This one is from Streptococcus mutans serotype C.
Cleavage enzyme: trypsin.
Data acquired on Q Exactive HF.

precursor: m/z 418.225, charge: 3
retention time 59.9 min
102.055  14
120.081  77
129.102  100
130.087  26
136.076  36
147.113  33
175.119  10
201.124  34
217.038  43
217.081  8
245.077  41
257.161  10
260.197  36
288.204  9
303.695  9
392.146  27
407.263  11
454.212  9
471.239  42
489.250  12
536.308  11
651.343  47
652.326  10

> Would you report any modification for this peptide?
None.

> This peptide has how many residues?
Number of residues: 10.

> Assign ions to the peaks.
147.113 y1 +K; 260.197 y2 +L; 407.263 y3 +F; 536.308 y4 +E; 257.161 b2 +KQ; 489.250 b4 +MT; 129.102 y1-H2O; 130.087 y1-NH3; 120.081 b2-H2O++; 471.239 b4-H2O; 217.081 DE-CO internal; 245.077 DE internal; 392.146 DEF internal; 102.055 immonium E

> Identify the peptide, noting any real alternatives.
KQMTLDEFLK (confidence 99%)

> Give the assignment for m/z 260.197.
The m/z 260.197 peak is y2, meaning the last 2 residues (LK), charge 1+.

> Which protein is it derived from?
Carbamoyl phosphate synthase small chain (carA, Q8DUP4), residues 93 to 102.

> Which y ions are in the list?
y1, y2, y3 and y4.